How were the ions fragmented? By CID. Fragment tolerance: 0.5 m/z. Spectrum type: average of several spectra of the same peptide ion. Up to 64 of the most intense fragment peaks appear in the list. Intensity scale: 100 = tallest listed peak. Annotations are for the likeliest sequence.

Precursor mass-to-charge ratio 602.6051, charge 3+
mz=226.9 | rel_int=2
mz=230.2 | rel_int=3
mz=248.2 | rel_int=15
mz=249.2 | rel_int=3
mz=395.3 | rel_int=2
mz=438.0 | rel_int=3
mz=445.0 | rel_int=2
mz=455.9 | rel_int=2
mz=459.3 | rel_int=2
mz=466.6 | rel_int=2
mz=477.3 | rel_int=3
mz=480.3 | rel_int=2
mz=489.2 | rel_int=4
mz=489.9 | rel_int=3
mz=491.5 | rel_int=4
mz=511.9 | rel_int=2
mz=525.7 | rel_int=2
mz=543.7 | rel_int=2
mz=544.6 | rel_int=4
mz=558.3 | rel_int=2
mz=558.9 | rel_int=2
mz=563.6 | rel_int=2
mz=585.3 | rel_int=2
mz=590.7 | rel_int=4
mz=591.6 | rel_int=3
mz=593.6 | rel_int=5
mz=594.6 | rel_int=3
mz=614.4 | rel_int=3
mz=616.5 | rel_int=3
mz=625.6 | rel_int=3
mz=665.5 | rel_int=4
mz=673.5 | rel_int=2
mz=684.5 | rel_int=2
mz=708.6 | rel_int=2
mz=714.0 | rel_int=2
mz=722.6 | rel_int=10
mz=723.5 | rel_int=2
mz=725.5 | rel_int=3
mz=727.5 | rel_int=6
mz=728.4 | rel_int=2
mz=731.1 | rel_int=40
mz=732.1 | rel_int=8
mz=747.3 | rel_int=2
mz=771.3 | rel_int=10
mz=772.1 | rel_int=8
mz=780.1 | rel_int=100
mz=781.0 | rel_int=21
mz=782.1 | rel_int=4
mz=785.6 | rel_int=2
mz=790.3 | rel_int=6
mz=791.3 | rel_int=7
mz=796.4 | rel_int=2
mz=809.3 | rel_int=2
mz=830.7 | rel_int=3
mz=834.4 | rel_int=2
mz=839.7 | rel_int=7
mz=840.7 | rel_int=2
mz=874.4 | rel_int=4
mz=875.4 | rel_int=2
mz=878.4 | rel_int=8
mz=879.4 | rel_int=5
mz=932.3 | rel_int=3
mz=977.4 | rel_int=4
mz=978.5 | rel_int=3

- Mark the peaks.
  248.2 y2 | 477.3 y4 | 491.5 b8-H3PO4++ | 614.4 y5 | 665.5 b10++ | 722.6 b11++ | 727.5 y6 | 728.4 y6 isotope | 731.1 b12-H3PO4++ | 771.3 b12-NH3++ or b12-H2O++ | 780.1 b12++ | 790.3 y13-H3PO4++ | 834.4 b7-H3PO4 | 874.4 y7 | 875.4 y7 isotope | 932.3 b7

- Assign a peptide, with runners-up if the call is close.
  KFNS[Phospho]NNFFLHNDTK
Chance of being right: 0.99

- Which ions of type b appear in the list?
  b7, b10, b11 and b12.

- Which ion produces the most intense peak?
  m/z 780.1, ion b12++, the first 12 residues (KFNSNNFFLHND), charge 2+.